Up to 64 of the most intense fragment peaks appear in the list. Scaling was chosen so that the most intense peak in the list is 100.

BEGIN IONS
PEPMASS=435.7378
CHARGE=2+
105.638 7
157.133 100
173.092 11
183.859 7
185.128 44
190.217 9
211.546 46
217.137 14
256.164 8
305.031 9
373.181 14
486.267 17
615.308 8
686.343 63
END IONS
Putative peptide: AIAEISQ(-17.03)R
Chance of being right: 70%
Competing matches: another sequence or form, 30%
Observed mass: 869.461 Da
Explained peaks:
| m/z | ion |
|---|---|
| 157.133 | a2 |
| 185.128 | b2 |
| 256.164 | b3 |
| 373.181 | y3 |
| 486.267 | y4 |
| 615.308 | y5 |
| 686.343 | y6 |

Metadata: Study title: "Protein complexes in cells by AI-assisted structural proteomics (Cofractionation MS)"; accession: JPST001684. The sample originates from Bacillus subtilis subsp. subtilis str. 168. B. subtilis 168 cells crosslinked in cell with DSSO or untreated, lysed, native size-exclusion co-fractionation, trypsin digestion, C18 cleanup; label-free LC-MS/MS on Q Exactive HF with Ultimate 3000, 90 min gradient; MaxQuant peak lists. Enzyme: trypsin.